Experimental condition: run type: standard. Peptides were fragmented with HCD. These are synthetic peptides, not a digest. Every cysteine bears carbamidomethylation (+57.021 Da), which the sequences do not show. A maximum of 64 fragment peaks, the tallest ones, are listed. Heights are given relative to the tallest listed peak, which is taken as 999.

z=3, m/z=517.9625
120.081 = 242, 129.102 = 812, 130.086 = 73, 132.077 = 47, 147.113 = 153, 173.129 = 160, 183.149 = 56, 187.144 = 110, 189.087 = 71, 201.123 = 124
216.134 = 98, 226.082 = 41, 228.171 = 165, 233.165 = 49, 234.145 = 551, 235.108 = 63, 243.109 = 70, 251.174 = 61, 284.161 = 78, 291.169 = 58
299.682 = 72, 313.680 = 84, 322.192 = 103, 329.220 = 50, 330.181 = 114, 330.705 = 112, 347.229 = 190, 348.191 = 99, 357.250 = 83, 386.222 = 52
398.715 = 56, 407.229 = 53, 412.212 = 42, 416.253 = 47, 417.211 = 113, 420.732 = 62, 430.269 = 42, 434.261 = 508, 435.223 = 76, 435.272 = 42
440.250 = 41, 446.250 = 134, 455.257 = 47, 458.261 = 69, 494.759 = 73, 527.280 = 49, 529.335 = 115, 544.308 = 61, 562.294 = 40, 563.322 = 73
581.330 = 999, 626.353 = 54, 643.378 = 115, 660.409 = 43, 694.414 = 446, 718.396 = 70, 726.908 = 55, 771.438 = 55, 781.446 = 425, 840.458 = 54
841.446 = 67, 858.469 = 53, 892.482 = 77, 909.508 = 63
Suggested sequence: VKTSLNQSLFSISK (prob. 99%)
Molecular formula: C69H118N18O22; Bonds covered: 13 of 13
Fragment ions:
120.081 = 242 immonium F, 129.102 = 812 y1-H2O+, 130.086 = 73 y1-NH3+, 132.077 = 47 unknown, 147.113 = 153 y1+, 173.129 = 160 internal-SL-CO, 183.149 = 56 unknown, 187.144 = 110 unknown, 189.087 = 71 internal-TS, 201.123 = 124 internal-SL
216.134 = 98 y2-H2O+, 226.082 = 41 unknown, 228.171 = 165 b2+, 233.165 = 49 unknown, 234.145 = 551 y2+, 235.108 = 63 internal-FS, 243.109 = 70 internal-NQ, 251.174 = 61 unknown, 284.161 = 78 unknown, 291.169 = 58 y5++
299.682 = 72 unknown, 313.680 = 84 b6-NH3++, 322.192 = 103 b6++, 329.220 = 50 b3+, 330.181 = 114 internal-SLF-H2O, 330.705 = 112 unknown, 347.229 = 190 y3+, 348.191 = 99 internal-SLF, 357.250 = 83 unknown, 386.222 = 52 b7++
398.715 = 56 unknown, 407.229 = 53 unknown, 412.212 = 42 unknown, 416.253 = 47 b4+, 417.211 = 113 unknown, 420.732 = 62 b8-H2O++, 430.269 = 42 internal-KTSL, 434.261 = 508 y4+, 435.223 = 76 internal-SLFS, 435.272 = 42 unknown
440.250 = 41 unknown, 446.250 = 134 y8-H2O++, 455.257 = 47 y8++, 458.261 = 69 unknown, 494.759 = 73 unknown, 527.280 = 49 unknown, 529.335 = 115 b5+, 544.308 = 61 unknown, 562.294 = 40 unknown, 563.322 = 73 y5-H2O+
581.330 = 999 y5+, 626.353 = 54 b6-NH3+, 643.378 = 115 b6+, 660.409 = 43 unknown, 694.414 = 446 y6+, 718.396 = 70 y13-NH3++, 726.908 = 55 y13++, 771.438 = 55 b7+, 781.446 = 425 y7+, 840.458 = 54 b8-H2O+
841.446 = 67 b8-NH3+, 858.469 = 53 b8+, 892.482 = 77 y8-NH3+, 909.508 = 63 y8+